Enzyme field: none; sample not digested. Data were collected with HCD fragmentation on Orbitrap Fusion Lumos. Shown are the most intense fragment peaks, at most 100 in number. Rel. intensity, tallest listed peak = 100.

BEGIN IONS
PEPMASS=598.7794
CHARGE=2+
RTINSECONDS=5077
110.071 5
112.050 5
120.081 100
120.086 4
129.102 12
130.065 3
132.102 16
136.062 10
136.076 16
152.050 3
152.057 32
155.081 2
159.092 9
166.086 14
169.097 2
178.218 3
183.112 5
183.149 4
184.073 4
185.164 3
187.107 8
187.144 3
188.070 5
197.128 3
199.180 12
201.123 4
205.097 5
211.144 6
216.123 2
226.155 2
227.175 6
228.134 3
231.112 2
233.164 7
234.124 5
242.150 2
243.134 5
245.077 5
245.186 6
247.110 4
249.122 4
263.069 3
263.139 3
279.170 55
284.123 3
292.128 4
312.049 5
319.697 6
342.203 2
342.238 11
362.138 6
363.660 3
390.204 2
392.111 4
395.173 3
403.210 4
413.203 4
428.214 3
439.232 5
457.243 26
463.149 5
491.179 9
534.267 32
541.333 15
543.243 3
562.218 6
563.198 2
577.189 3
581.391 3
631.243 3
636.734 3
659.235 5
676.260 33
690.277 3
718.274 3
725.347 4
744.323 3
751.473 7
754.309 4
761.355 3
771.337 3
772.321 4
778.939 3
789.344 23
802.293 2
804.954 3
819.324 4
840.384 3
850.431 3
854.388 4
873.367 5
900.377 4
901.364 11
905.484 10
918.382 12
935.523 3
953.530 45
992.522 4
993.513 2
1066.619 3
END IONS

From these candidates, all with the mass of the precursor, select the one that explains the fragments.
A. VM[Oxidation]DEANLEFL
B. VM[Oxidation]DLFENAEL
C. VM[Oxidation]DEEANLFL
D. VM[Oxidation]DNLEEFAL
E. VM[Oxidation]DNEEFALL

A - VM[Oxidation]DEANLEFL.

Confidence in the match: confident, 99%
Fragment matches:
y1	132.102
y2	279.170
b2	247.110
b3	362.138
b4	491.179
b5	562.218
b6	676.260
b7	789.344
b8	918.382
y3-H2O	390.204
b2-CH4SO	183.112
b6-NH3	659.235
b7-CH4SO	725.347
b7-H2O	771.337
b7-NH3	772.321
b8-CH4SO	854.388
b8-H2O	900.377
b8-NH3	901.364
int M[Oxidation]DE	392.111
int EANL	428.214
int M[Oxidation]DEA	463.149
Imm-F	120.081
Likely also present: KLEVAPISDII (2+), giving y2 245.186, b5 541.333, b7 751.473, b9 953.530, b10 1066.619